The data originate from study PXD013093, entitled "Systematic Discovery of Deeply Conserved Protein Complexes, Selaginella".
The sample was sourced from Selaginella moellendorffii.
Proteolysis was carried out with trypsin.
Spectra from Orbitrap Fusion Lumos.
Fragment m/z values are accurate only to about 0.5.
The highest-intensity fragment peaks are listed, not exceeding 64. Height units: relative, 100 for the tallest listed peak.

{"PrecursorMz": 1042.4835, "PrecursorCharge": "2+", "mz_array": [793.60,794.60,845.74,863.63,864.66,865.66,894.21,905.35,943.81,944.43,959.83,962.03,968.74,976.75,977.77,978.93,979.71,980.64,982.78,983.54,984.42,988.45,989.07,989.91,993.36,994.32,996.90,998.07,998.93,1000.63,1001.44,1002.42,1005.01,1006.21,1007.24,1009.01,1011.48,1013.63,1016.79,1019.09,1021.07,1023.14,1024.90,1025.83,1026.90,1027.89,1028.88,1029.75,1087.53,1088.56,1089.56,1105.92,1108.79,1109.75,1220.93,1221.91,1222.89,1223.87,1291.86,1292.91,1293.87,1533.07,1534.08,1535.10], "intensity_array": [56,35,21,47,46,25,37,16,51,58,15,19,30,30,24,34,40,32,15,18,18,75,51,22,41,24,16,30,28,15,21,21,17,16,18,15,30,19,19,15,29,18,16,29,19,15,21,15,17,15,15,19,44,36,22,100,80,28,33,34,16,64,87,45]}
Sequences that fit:
1. GAFM(+15.99)EPTILEDAPFDTDAK	near certain
Calculated mass: 2082.9456 Da
Precursor error: +3.3 ppm
Explained intensity: 37%
Cleavages seen: 8 of 18
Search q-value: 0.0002
Organism: Selaginella moellendorffii
Residues the ladder does not order: G1-A2, M4-E5, P6-I8, P13-K19
Ion assignments:
  1221.91 y11+
  1222.89 y11+ isotope
  1533.07 y14+
  793.60 y7+
  863.63 b8+
  864.66 y8+
  1108.79 y10+
  979.71 y9+
  1109.75 y10+ isotope
  794.60 y7+ isotope
  978.93 y17++
  1291.86 b12+
  976.75 b9+
  865.66 y8+ isotope
  977.77 b9+ isotope
  1220.93 b11+
  905.35 y16++